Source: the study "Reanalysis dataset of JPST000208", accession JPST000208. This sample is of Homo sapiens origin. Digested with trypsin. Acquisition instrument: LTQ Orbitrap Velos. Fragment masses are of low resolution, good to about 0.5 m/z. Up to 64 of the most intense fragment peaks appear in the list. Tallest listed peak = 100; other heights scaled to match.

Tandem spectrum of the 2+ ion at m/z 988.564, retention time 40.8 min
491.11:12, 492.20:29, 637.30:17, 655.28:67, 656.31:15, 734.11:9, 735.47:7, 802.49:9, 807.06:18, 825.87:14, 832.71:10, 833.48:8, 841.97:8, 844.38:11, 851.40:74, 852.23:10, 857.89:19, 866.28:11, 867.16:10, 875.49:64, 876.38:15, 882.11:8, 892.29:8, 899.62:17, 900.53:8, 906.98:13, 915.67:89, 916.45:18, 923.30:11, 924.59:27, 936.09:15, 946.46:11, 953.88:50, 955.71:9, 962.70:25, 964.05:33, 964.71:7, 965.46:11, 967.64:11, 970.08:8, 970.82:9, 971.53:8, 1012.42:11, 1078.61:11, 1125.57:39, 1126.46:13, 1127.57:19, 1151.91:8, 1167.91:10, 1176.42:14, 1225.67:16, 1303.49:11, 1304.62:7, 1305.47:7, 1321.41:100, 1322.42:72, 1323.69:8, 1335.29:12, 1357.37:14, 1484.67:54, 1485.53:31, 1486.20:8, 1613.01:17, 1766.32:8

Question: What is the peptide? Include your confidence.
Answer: LLHKYPFILPHQQVDK (very strong)

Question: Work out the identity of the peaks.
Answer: 492.20 b4 | 637.30 b5-H2O | 655.28 b5 | 656.31 b5 iso1 | 807.06 y13^2 | 851.40 y7 | 852.23 y7 iso1 | 857.89 b14^2 | 875.49 y14^2 | 899.62 b7 | 900.53 b7 iso1 | 915.67 b15^2 | 946.46 y8-H2O | 964.05 y8 | 1012.42 b8 | 1125.57 b9 | 1126.46 b9 iso1 | 1321.41 y11 | 1322.42 y11 iso1 | 1484.67 y12 | 1485.53 y12 iso1 | 1613.01 y13

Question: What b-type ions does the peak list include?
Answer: b4, b5, b7, b8, b9, b14 and b15.

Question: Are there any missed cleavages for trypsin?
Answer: 1, after K4.

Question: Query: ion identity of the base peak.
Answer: The ion y11 accounts for m/z 1321.41: the last 11 residues (PFILPHQQVDK), charge 1+.